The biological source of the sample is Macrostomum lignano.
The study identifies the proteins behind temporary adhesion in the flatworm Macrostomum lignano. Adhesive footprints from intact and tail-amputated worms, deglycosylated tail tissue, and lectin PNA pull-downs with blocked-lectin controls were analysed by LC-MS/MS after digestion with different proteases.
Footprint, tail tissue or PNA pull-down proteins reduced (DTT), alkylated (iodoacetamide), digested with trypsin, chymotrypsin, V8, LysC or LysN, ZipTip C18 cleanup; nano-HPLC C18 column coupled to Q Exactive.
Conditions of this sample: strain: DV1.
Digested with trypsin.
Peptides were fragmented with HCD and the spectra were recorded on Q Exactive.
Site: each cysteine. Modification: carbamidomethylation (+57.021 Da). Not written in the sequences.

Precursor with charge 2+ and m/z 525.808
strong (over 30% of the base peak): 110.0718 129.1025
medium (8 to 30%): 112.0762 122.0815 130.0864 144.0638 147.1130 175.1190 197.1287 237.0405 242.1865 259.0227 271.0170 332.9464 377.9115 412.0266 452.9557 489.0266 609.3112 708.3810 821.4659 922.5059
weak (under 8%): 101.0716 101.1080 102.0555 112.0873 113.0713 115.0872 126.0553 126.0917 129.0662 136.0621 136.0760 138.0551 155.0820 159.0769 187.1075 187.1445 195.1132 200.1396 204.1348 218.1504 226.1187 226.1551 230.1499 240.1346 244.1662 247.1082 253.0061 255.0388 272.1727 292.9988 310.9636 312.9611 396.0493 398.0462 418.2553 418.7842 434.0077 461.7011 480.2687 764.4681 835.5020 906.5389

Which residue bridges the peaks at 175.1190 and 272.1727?
The spacing of 97.0537 matches proline (P), whose residue mass is 97.0528.

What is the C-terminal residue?
The residue is arginine (R).

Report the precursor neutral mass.
Subtract 1.00728 from the m/z and multiply the result by 2: 1049.601 Da.

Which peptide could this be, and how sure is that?
KTIVEAHPR - 99%

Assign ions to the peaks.
ion	m/z
a1	101.1080
imm. E	102.0555
imm. H	110.0718
imm. R-NH3	112.0873
y1	175.1190
b2	230.1499
y2	272.1727
y4	480.2687
y5	609.3112
y6	708.3810
y7	821.4659
y8	922.5059